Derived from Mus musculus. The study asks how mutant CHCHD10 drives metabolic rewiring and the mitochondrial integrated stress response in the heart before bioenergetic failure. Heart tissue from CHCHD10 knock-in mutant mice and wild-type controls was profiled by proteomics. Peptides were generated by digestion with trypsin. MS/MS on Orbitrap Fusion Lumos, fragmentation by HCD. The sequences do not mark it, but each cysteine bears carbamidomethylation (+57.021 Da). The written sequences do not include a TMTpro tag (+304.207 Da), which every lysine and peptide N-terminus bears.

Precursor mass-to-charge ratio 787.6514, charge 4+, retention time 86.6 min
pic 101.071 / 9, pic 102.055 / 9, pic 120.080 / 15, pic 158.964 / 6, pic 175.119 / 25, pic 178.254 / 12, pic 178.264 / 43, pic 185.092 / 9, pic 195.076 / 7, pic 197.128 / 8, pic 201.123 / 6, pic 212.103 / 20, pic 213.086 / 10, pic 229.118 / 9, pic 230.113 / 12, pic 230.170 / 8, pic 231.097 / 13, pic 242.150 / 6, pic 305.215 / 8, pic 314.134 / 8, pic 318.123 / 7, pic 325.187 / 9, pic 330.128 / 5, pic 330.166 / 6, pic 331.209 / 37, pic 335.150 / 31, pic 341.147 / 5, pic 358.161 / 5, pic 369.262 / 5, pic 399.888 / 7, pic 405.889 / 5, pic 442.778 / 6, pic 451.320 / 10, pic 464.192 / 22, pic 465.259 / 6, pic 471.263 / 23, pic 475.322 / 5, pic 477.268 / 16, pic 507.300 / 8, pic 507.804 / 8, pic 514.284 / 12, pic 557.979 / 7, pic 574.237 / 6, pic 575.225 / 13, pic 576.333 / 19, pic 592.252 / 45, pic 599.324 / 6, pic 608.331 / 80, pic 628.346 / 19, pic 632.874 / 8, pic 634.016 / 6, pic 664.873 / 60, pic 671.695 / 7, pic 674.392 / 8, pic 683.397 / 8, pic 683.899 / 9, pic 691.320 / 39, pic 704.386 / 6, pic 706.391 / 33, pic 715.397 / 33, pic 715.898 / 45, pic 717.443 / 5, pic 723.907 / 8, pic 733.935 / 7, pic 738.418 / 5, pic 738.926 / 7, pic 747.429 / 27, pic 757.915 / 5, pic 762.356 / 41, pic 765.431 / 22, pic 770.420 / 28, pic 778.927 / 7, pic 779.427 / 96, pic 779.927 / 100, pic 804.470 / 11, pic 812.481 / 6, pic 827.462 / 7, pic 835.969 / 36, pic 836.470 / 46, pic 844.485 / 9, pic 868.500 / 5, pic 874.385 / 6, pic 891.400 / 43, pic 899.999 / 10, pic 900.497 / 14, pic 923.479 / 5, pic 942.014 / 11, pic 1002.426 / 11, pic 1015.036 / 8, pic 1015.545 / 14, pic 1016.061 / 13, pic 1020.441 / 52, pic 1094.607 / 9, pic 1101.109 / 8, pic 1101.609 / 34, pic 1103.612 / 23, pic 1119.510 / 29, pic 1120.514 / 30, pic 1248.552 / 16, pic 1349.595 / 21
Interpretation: KM[Oxidation]ESDLTQLQTEVEEAVQECR (0.99)
Mods: oxidation on M2
Elemental formula: C118[13C]14H221N31[15N]4O48S2
Precursor mass error: +1.4 ppm
Matched intensity: 68%
Protein match: Myosin-6 (Myh6, Q02566)
Location: 1731-1751
Observed mass: 3146.576 Da
Ions assigned:
  101.071 imm(Q)
  102.055 imm(E)
  175.119 y1
  201.123 DL-CO internal
  212.103 TQ-H2O internal
  213.086 TE-H2O internal
  229.118 DL internal
  230.113 TQ internal
  231.097 TE internal
  242.150 QL internal
  305.215 whole tag
  318.123 y2-NH3
  330.128 EEA internal
  330.166 DLT internal
  335.150 y2
  358.161 EVE internal
  369.262 b1²⁺
  442.778 b2²⁺
  464.192 y3
  507.300 b3²⁺
  507.804 b3²⁺ iso1
  574.237 y4-H2O
  575.225 y4-NH3
  592.252 y4
  599.324 b5-H2O²⁺
  608.331 b5²⁺
  664.873 b6²⁺
  691.320 y5
  706.391 b7-H2O²⁺
  715.397 b7²⁺
  715.898 b7²⁺ iso1
  762.356 y6
  770.420 b8-H2O²⁺
  779.427 b8²⁺
  779.927 b8²⁺ iso1
  827.462 b9-NH3²⁺
  835.969 b9²⁺
  836.470 b9²⁺ iso1
  891.400 y7
  899.999 b10²⁺
  900.497 b10²⁺ iso1
  942.014 b11-NH3²⁺
  1002.426 y8-H2O
  1015.036 b12²⁺
  1015.545 b12²⁺ iso1
  1020.441 y8
  1119.510 y9
  1120.514 y9 iso1
  1248.552 y10
  1349.595 y11